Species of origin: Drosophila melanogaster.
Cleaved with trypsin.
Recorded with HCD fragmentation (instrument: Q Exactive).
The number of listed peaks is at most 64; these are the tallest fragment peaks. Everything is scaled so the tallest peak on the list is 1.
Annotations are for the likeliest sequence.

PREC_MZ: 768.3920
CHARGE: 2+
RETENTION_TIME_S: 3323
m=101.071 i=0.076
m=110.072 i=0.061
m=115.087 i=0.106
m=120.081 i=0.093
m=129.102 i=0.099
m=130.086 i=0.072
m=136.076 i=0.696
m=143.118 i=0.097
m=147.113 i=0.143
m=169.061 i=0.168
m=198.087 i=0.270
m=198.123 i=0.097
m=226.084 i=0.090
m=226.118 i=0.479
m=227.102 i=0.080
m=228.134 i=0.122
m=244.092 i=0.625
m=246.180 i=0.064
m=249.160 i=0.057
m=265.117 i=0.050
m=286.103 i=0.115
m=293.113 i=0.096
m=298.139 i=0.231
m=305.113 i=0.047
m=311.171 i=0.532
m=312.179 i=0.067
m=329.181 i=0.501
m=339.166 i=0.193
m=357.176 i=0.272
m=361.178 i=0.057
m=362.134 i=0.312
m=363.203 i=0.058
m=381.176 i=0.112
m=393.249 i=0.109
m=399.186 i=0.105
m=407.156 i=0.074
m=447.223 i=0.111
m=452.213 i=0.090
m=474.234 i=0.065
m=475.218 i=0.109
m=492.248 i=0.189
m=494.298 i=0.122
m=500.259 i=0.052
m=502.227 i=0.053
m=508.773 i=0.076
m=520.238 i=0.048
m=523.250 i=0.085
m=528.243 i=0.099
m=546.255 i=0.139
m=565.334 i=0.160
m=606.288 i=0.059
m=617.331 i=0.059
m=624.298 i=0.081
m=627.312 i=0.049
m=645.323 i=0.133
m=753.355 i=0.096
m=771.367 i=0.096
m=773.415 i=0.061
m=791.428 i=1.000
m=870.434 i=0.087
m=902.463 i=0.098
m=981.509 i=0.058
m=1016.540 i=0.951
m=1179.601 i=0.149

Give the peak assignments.
immonium Q at 101.071; immonium F at 120.081; y1-H2O at 129.102; y1-NH3 at 130.086; immonium Y at 136.076; y1 at 147.113; b2-H2O at 169.061; PQ-CO internal at 198.123; b3-H2O at 226.084; PQ internal at 226.118; PE internal at 227.102; GGL internal at 228.134; b3 at 244.092; y2 at 246.180; PEA internal at 298.139; a4 at 329.181; b4-H2O at 339.166; b4 at 357.176; y3 at 393.249; PEAT internal at 399.186; PQPE internal at 452.213; a5 at 492.248; y4 at 494.298; y9-NH3++ at 500.259; b5-H2O at 502.227; y9++ at 508.773; b5 at 520.238; PQPEA internal at 523.250; PEATF internal at 546.255; y5 at 565.334; PQPEAT internal at 624.298; PEATFV internal at 645.323; y7-H2O at 773.415; y7 at 791.428; y8-NH3 at 902.463; y9 at 1016.540; y10 at 1179.601

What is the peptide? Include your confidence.
- EGGLYPQPEATFVK, probability 0.99

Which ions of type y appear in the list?
y1, y2, y3, y4, y5, y7, y9 and y10.